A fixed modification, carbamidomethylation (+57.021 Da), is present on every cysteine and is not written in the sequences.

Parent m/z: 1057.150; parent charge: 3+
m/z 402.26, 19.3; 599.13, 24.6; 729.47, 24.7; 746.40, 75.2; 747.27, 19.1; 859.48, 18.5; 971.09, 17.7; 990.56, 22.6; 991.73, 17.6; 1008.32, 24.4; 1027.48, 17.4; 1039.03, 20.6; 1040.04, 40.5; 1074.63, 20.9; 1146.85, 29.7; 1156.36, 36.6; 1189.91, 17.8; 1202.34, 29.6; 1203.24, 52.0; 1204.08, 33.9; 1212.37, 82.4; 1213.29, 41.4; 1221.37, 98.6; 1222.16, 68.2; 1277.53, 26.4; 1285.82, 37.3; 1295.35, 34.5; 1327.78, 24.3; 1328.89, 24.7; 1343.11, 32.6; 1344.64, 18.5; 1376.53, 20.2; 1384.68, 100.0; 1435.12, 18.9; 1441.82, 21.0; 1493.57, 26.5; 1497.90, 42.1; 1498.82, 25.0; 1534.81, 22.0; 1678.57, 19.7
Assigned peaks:
402.26	y3 +NIR
746.40	y6 +CAL
859.48	y7 +I
1074.63	y9 +NT
990.56	y17++
1221.37	y21++
1285.82	y22++ +E
599.13	b6
1027.48	b10
1156.36	b21++
1212.37	b22++ +I
1327.78	b24++ +CA
1384.68	b25++ +L
1441.82	b26++ +N
1497.90	b27++ +I
1146.85	b21-H2O++
1203.24	y10 or b22-H2O++
1277.53	y22-NH3++ or y22-H2O++
747.27	y6 M+1
Assignment: ISVGEIEPSN[Deamidated]YGSDDLECENTICALNIR, probability 0.60; else ISVGEIEPSNYGSDDLECEN[Deamidated]TICALNIR, probability 0.05; else ISVGEIEPSNYGSDDLECENTICALNIR at M+1, probability 0.05
Precursor neutral mass: 3168.428 Da

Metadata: The biological material was derived from Homo sapiens. Proteolysis: trypsin. Instrument of acquisition: LTQ Orbitrap Elite. The fragment scans are low resolution (about ±0.5 m/z).